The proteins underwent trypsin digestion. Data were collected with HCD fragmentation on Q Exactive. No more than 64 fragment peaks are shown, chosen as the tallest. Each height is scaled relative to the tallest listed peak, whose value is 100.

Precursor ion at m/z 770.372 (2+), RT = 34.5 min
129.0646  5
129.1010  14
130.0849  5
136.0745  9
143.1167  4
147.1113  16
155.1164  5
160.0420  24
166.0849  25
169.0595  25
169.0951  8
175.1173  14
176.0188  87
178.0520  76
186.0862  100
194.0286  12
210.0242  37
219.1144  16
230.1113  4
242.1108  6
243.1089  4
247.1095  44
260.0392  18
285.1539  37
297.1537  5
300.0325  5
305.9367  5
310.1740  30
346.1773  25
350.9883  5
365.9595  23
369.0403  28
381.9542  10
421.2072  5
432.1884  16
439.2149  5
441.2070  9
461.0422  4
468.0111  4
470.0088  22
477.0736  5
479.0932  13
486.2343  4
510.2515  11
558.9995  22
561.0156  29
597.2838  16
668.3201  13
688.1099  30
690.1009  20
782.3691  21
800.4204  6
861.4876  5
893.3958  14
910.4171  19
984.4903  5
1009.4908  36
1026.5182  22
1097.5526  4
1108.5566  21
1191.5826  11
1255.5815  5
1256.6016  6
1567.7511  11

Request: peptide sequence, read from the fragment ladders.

The neutral mass is 1538.729 Da for the 2+ precursor at m/z 770.372.

In the y series, reading runs from the C-terminus and begins at water plus a proton (19.018):
y1 147.1113: +128.0935 = K
y2 310.1740: +163.0627 = Y
y3 439.2149: +129.0409 = E
y4 510.2515: +71.0366 = A
y5 597.2838: +87.0323 = S
y6 668.3201: +71.0363 = A
y7 782.3691: +114.0490 = N
y8 910.4171: +128.0480 = Q
y9 1009.4908: +99.0737 = V
y10 1108.5566: +99.0658 = V
y11 1255.5815: +147.0249 = M(+15.99)
Remaining mass between the last y ion and MH+: 284.16 = tentatively Q + R, order unknown

b series | from N-terminus | start H+ (1.007):
b2 186.0862: +185.0789 = tentatively A + N, or G + Q, order unknown
b3 285.1539: +99.0677 = V
b4 432.1884: +147.0345 = M(+15.99)

Combined: [185.0789]VM[Oxidation]VVQNASAEYK. These steps give only the mass of each gap.

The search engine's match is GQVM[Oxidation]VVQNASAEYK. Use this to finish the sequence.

GQ accounts for the 185.0789 gap (calc. 185.080).
Total: 1538.740 Da calculated, 1538.729 Da from the precursor.

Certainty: 0.99
Identified fragments: 129.1010: y1-H2O, 130.0849: y1-NH3, 136.0745: imm Y, 147.1113: y1, 169.0595: b2-NH3, 186.0862: b2, 230.1113: ASA internal, 285.1539: b3, 310.1740: y2, 346.1773: VM[Oxidation]V internal, 421.2072: y3-H2O, 432.1884: b4, 439.2149: y3, 510.2515: y4, 597.2838: y5, 668.3201: y6, 782.3691: y7, 893.3958: y8-NH3, 910.4171: y8, 1009.4908: y9, 1108.5566: y10, 1255.5815: y11